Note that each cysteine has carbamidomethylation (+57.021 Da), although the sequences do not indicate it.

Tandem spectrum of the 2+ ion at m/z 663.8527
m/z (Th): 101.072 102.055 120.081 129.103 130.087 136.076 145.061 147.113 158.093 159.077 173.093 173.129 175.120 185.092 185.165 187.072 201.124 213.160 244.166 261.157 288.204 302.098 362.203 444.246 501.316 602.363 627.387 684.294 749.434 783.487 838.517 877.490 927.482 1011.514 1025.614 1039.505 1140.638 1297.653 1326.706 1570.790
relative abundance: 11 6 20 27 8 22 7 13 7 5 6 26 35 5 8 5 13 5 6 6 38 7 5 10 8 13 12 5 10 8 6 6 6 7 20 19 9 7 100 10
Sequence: GEDLERPLELR
ID confidence: 0.99
Runners-up: none found
Modifications: none; Formula: C56H95N17O20; Monoisotopic mass: 1325.6939 Da; Error: -2.3 ppm; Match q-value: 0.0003; Organism: Homo sapiens; Observed mass: 1325.691 Da; Residues the ladder does not order: G1-E2, L4-E5, P7-E9
Fragment matches: {"y_1": 175.120, "y_2": 288.204, "y_5": 627.387, "y_6": 783.487, "y_8": 1025.614, "y_9": 1140.638, "b_2": 187.072, "b_3": 302.098, "b_9": 1039.505, "y_1-NH3": 158.093, "a_2": 159.077, "a_9": 1011.514, "p": 1326.706, "imm. E": 102.055}

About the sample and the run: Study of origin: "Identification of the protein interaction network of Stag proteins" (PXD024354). The analysed material came from Homo sapiens. The sample: strain: HCT116 RAD21-mAID-mClover OsTIR1; material: chromatin-bound protein immunoprecipitate. Digestion: trypsin. Data were collected on Q Exactive. Multiply charged fragments may be listed at their singly charged m/z, since the data were charge-deconvoluted.